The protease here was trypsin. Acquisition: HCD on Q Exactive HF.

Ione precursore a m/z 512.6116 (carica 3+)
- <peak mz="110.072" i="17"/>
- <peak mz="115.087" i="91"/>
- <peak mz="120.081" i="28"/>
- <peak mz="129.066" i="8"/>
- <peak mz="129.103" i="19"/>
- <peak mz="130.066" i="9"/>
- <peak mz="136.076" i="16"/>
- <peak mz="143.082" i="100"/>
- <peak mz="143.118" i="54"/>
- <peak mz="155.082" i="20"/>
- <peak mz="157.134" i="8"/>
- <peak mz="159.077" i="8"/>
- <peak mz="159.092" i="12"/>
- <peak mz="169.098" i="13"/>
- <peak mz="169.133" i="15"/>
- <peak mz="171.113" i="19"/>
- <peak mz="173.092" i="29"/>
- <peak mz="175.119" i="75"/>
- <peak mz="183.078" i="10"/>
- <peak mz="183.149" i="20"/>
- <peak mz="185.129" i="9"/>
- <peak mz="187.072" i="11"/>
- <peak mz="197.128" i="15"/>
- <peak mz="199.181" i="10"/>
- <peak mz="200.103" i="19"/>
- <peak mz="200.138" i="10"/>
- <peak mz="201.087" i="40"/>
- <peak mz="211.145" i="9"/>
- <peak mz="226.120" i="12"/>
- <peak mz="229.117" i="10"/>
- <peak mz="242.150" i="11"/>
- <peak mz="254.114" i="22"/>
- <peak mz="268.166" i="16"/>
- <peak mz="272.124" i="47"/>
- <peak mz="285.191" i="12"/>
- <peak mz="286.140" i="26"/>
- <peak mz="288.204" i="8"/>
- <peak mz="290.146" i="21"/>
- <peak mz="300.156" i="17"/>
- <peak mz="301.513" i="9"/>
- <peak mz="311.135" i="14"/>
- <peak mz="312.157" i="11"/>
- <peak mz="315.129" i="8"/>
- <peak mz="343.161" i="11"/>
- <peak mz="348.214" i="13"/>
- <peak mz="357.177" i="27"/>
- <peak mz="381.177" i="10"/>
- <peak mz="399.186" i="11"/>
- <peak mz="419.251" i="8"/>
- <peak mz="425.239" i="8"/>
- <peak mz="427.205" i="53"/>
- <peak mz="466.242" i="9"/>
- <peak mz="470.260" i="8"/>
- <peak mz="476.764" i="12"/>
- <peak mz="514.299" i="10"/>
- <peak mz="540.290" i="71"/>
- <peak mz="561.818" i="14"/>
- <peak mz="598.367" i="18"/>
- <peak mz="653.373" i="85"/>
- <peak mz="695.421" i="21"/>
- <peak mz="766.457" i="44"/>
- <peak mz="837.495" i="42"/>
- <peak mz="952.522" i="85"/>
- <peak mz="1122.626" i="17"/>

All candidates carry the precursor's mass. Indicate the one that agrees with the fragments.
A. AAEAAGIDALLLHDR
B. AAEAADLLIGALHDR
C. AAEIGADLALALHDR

A = AAEAAGIDALLLHDR. Counting the matched b and y ions gives 15 for A, 9 for B and 6 for C.

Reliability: 99%
Ions assigned: 143.08 (b2); 115.09 (a2); 653.37 (y5); 952.52 (y8); 175.12 (y1); 540.29 (y4); 143.12 (internal GI-CO); 427.21 (y3); 272.12 (b3); 766.46 (y6); 837.50 (y7); 201.09 (internal AE); 173.09 (internal AE-CO); 357.18 (internal AGID); 286.14 (internal GID); 254.11 (b3-H2O); 290.15 (y2); 171.11 (internal GI); 200.10 (internal AAG); 110.07 (imm. H); 300.16 (internal IDA); 1122.63 (y10); 561.82 (y10++); 476.76 (y8++); 242.15 (internal AGI); 187.07 (internal DA); 343.16 (b4); 183.08 (internal AE-H2O); 229.12 (internal ID); 185.13 (internal AL); 419.25 (y7++); 159.08 (internal DA-CO); 129.07 (internal AG); 157.13 (internal AL-CO)